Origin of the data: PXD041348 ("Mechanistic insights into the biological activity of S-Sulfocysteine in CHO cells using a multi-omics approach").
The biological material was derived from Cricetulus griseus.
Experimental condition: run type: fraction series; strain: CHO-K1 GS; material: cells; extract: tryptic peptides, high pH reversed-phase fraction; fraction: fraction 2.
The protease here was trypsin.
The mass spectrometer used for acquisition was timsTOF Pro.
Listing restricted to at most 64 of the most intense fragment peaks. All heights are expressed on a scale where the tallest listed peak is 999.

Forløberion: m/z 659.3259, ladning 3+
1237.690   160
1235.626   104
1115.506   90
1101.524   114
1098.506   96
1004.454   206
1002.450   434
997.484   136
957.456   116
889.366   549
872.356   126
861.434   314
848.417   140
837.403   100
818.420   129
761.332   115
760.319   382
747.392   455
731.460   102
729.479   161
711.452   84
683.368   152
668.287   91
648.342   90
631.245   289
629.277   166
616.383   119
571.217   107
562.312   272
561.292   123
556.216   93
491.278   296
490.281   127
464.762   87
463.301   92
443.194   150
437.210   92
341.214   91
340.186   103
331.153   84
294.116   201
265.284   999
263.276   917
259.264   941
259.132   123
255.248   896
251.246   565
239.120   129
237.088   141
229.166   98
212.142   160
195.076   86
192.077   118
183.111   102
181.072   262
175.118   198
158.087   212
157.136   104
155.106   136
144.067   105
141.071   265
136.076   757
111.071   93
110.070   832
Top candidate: [TMTpro]-GEAGQNLLEMMAHDR
Est. probability: 99%
PTMs: a TMTpro tag on the N-terminus | Chemical formula: C75[13C]7H135N23[15N]2O27S2 | Share of listed intensity explained: 27% | Bond coverage: 9 of 14 | Stretches of unproven order: G1-E2, G4-Q5, M11-D14
Matched peaks:
mz,ion
175.118,y1
629.277,y5
760.319,y6
889.366,y7
1002.450,y8
491.278,b2
562.312,b3
747.392,b5
861.434,b6
1098.506,y9-NH3
341.214,int NLL
110.070,immonium H